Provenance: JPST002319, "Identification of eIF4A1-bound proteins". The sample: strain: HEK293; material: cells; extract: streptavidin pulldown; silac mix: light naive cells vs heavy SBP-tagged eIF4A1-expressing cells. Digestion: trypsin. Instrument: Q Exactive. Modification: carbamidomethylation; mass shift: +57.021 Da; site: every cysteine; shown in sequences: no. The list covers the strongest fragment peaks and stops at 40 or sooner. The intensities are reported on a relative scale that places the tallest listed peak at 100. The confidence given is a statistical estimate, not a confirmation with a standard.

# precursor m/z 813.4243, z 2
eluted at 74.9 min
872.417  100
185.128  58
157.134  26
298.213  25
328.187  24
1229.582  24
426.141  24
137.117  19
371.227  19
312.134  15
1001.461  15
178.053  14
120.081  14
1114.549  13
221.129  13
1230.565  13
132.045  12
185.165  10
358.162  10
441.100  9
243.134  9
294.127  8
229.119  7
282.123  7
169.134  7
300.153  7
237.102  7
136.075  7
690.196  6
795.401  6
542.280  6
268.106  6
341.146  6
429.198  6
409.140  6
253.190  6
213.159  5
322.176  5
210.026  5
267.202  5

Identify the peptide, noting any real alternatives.
AILVDLEPGTMDSVR[Label:13C(6)15N(4)], 99%

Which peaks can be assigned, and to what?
{"a2": 157.134, "b2": 185.128, "LV-28 internal": 185.165, "LV internal": 213.159, "DL internal": 229.119, "LE internal": 243.134, "b3": 298.213, "LVD internal": 328.187, "DLE internal": 358.162, "y3": 371.227, "y8": 872.417, "y9": 1001.461, "y10": 1114.549, "y11": 1229.582}

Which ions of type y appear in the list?
y3, y8, y9, y10 and y11.

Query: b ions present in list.
b2 and b3.

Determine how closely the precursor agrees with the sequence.
m/z (calc) = 813.4258; error = -1.8 ppm.